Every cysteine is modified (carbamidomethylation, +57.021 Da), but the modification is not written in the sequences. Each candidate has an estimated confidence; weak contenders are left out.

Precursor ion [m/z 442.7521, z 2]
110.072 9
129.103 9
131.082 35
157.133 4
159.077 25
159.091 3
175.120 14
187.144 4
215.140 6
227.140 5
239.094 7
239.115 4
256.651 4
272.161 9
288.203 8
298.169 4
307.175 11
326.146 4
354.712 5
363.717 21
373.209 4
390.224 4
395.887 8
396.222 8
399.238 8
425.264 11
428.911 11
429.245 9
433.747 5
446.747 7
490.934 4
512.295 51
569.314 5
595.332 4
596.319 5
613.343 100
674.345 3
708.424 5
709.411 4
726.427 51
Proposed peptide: SALTSHLR
Confidence: firm, 99%
Other candidates: -
Monoisotopic mass: 883.4876 Da; Precursor mass error: +2.4 ppm; Matched intensity: 80%; Cleavages seen: 7 of 7; Protein: Zinc finger protein 764 (ZNF764, Q96H86); Taxon: Homo sapiens; Observed mass: 883.490 Da; Order not shown by the fragments: none
Identified fragments:
110.07	imm. H
131.08	a2
159.08	b2
175.12	y1
187.14	LT-CO internal
215.14	LT internal
256.65	y4 2+
272.16	b3
288.20	y2
298.17	y5-H2O 2+
307.18	y5 2+
326.15	TSH internal
354.71	y6-H2O 2+
363.72	y6 2+
373.21	b4
399.24	y7 2+
425.26	y3
433.75	parent-H2O 2+
512.30	y4
595.33	y5-H2O
596.32	y5-NH3
613.34	y5
726.43	y6

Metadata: The sample originates from Homo sapiens. The proteins were cleaved with trypsin. Fragmentation type: HCD.